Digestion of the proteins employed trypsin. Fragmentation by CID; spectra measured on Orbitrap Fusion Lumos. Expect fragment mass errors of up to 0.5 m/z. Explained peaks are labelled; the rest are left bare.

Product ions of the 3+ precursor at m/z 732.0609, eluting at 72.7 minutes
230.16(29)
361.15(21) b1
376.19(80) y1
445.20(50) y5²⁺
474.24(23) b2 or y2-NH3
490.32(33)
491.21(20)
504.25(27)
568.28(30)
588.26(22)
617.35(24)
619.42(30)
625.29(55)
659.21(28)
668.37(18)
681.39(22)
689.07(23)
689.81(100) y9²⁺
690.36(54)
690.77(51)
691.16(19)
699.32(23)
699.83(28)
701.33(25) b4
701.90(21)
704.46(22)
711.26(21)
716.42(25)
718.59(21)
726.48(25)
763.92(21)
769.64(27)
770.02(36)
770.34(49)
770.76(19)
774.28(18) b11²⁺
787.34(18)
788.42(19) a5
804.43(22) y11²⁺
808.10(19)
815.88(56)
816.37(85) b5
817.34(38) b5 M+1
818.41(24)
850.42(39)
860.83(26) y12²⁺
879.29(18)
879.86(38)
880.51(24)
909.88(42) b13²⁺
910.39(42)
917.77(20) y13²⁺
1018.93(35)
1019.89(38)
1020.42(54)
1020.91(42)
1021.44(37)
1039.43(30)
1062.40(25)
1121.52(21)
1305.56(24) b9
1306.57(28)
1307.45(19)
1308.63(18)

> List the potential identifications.
1. [TMT6plex]-MLLNDFLNDQNRDK[TMT6plex] (very strong, 99%)